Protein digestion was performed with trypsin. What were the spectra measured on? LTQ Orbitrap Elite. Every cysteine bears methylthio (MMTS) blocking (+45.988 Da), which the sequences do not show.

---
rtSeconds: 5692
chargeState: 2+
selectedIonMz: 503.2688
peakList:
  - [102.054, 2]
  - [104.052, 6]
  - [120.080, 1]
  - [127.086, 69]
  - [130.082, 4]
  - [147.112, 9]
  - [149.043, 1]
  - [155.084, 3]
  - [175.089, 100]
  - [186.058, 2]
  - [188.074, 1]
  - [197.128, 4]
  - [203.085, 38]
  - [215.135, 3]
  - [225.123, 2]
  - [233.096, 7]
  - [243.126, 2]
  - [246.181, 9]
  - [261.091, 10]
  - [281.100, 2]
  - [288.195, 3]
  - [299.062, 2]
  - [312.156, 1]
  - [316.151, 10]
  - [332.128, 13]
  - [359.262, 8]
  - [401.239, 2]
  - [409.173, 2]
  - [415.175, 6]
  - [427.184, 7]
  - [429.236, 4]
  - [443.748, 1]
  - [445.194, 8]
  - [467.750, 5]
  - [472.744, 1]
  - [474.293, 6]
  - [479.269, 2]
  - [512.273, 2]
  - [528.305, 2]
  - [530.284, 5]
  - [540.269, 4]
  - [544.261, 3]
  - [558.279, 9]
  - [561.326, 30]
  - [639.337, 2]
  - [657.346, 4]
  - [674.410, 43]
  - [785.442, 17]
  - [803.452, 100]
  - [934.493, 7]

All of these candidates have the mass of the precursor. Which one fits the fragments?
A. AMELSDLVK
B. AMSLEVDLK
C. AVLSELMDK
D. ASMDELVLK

A, peptide AMELSDLVK. Ion matches (b and y): 11 for A, 6 for B, 3 for C and 4 for D.

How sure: confident, 99%
Explained peaks: 102.054 immonium E, 104.052 immonium M, 147.112 y1, 175.089 a2, 203.085 b2, 233.096 int ME-CO, 246.181 y2, 261.091 int ME, 316.151 int LSD, 332.128 b3, 359.262 y3, 429.236 int LSDL, 445.194 int ELSD, 467.750 y8++, 474.293 y4, 561.326 y5, 674.410 y6, 785.442 y7-H2O, 803.452 y7, 934.493 y8